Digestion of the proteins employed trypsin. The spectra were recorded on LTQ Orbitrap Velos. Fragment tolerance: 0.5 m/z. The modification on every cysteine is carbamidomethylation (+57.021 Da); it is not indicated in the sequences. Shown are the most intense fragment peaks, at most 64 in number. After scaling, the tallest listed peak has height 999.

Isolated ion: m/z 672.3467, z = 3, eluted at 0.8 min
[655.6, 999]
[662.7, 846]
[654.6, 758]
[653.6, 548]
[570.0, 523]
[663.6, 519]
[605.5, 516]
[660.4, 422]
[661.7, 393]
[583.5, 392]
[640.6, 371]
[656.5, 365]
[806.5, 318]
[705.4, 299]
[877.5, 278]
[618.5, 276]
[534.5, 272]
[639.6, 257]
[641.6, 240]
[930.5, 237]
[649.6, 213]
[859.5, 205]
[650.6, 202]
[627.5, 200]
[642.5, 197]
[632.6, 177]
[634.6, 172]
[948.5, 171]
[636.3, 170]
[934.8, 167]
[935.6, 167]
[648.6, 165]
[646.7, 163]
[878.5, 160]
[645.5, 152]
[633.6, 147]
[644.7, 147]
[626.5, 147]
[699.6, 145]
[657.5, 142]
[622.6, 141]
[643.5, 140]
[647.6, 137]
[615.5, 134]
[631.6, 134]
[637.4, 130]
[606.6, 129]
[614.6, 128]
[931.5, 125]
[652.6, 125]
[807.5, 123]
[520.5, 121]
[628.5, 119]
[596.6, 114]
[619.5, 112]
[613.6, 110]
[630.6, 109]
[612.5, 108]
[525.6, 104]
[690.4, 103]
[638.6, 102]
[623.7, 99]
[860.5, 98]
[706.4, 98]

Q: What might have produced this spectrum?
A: KAEAQLQQGLAATSDENLK (confidence 99%)

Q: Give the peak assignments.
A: 534.5 (b10 2+), 570.0 (b11 2+), 605.5 (b12 2+), 699.6 (b14 2+), 705.4 (y6), 706.4 (y6 M+1), 806.5 (y7), 807.5 (y7 M+1), 859.5 (y8-H2O), 877.5 (y8), 948.5 (y9)

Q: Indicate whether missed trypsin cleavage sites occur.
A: Cleavage was missed after K1, for a total of 1.

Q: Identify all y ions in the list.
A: y6, y7, y8 and y9.

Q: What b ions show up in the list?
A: b10, b11, b12 and b14.